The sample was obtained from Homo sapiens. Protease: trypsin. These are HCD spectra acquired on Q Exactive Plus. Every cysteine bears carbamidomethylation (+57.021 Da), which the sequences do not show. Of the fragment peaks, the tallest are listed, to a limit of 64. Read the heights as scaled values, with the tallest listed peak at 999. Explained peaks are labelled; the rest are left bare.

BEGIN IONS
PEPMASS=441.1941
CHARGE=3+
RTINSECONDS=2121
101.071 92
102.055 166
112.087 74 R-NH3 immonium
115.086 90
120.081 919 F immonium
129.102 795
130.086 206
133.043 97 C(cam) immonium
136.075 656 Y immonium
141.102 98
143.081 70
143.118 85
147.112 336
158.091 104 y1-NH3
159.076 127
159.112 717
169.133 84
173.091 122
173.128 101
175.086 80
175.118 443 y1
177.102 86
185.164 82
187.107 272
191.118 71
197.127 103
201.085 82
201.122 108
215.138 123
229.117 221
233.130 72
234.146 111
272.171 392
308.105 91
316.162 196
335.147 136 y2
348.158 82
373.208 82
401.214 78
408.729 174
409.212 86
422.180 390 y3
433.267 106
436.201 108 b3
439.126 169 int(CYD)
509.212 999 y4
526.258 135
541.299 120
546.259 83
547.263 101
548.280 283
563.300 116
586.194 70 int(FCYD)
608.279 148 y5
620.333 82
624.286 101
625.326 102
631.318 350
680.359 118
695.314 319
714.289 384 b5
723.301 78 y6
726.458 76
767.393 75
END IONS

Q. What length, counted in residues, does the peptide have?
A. Residue count: 10.

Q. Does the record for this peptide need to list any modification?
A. No, none.

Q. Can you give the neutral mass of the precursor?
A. 1320.560 Da [(m/z − 1.00728) × 3].

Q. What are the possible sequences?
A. KFCYDVSSCR - confident, 99%